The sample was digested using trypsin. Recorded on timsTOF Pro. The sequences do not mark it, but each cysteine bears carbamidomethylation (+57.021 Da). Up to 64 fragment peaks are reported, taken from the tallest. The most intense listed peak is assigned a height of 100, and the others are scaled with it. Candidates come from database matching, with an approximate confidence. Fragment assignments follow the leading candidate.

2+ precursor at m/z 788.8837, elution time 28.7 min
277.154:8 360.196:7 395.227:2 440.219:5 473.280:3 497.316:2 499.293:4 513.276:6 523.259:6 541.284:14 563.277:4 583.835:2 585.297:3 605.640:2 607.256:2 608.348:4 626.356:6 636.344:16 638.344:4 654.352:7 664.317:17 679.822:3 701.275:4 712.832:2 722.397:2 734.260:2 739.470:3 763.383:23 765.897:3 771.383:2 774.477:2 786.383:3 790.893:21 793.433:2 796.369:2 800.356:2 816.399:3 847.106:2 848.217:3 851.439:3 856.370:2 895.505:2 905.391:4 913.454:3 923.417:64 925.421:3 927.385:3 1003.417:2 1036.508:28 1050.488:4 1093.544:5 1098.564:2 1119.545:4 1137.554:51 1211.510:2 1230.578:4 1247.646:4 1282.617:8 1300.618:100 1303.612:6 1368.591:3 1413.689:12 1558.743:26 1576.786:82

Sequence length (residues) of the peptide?
13 residues.

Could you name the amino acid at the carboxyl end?
A (alanine).

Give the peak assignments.
y5 (563.277) | y6 +T (664.317) | y7 +V (763.383) | y8 +C (923.417) | y9 +L (1036.508) | y10 +T (1137.554) | y11 +Y (1300.618) | y12 +L (1413.689) | b2 +YL (277.154) | b3 +Y (440.219) | b5 +TL (654.352) | b7 +CV (913.454) | b10 +TDT (1230.578) | y8-H2O (905.391) | y10-H2O (1119.545) | y11-H2O (1282.617) | b4-H2O (523.259) | b5-H2O (636.344) | b6-H2O (796.369) | a5 (626.356)

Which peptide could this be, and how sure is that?
YLYTLCVTDTEKA [99%]

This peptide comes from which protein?
60S ribosomal protein L38 (L914_11494, W2IQQ0), residues 41 to 53 (other genes whose proteins hold it: 1).